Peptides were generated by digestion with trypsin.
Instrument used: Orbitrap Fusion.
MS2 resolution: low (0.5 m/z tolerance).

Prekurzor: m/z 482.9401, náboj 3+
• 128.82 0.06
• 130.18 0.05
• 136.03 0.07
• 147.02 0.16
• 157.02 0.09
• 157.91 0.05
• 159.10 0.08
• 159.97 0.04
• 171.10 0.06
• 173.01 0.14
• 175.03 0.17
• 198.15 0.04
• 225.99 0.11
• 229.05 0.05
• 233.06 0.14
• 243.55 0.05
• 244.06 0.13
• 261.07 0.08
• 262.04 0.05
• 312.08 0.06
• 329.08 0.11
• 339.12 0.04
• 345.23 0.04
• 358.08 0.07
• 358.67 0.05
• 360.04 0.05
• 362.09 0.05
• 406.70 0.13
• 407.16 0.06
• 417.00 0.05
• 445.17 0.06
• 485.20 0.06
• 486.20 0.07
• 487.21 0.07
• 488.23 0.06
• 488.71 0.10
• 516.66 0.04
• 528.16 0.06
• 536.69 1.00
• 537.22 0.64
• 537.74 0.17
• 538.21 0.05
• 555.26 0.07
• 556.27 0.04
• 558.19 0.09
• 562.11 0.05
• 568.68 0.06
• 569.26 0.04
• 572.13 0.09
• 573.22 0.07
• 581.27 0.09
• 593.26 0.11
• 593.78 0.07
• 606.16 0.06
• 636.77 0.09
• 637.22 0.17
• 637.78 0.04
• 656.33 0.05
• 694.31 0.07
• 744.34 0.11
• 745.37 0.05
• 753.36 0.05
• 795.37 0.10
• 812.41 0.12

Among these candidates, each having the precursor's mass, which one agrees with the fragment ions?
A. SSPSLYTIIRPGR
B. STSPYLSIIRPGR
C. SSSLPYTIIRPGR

C; SSSLPYTIIRPGR. b and y ion matches: 9 for A, 7 for B and 11 for C.

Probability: 0.99
Peak labels: {"y3": 329.08, "y4": 485.20, "y7": 812.41, "y7^2+": 406.70, "y8^2+": 488.71, "y9^2+": 536.69, "y10^2+": 593.26, "y5-NH3": 581.27, "y7-NH3": 795.37, "b3-H2O": 244.06, "a2": 147.02, "b2-H2O or y1-H2O": 157.02, "y1 or b2": 175.03, "y11^2+ or b12^2+": 636.77, "immonium Y": 136.03}